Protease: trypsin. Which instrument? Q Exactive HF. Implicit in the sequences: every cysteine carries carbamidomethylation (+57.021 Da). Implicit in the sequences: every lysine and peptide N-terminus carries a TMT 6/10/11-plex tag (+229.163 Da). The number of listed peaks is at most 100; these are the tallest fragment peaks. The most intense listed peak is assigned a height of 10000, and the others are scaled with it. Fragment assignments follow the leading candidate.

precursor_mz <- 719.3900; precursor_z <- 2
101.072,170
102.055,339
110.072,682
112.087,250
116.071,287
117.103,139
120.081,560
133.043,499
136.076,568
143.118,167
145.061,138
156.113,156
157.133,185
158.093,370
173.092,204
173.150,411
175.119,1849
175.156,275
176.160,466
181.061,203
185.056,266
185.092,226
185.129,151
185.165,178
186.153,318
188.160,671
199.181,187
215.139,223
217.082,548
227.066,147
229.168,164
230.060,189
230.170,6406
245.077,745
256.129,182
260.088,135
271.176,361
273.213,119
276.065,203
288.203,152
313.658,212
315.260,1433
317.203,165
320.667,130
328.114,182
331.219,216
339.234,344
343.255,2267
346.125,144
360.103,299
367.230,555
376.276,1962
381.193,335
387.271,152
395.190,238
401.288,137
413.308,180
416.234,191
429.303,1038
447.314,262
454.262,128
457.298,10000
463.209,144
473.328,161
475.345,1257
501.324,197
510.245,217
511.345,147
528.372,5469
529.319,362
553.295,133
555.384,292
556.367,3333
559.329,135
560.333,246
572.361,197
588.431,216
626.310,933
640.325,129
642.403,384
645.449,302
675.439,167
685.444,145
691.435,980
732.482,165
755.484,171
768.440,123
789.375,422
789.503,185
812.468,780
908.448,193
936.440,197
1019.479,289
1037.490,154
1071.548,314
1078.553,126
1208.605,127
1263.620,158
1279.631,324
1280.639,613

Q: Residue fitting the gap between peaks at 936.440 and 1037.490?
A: A residue mass of 101.048, that of threonine (T), matches the observed gap of 101.050.

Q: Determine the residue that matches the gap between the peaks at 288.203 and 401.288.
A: Measured gap 113.085 versus residue mass 113.084: a match to leucine or isoleucine (L/I).

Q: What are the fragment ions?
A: 175.119: y1; 288.203: y2; 401.288: y3; 812.468: y6; 1071.548: y9; 367.230: b1; 454.262: b2; 626.310: b4; 789.375: b5; 395.190: b5 2+; 936.440: b6; 1037.490: b7; 158.093: y1-NH3; 271.176: y2-NH3; 1019.479: b7-H2O; 510.245: b7-H2O 2+; 339.234: a1; 908.448: a6; 110.072: Imm-H; 112.087: Imm-R-NH3; 120.081: Imm-F; 136.076: Imm-Y; 230.170: whole tag

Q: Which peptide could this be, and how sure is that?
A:
#1 HSGDYFTLLR 99%

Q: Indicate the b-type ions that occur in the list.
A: b1, b2, b4, b5, b6 and b7.

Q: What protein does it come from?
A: Ubiquitin carboxyl-terminal hydrolase 9X (Usp9x, P70398), residues 1371 to 1380.

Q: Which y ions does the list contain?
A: y1, y2, y3, y6 and y9.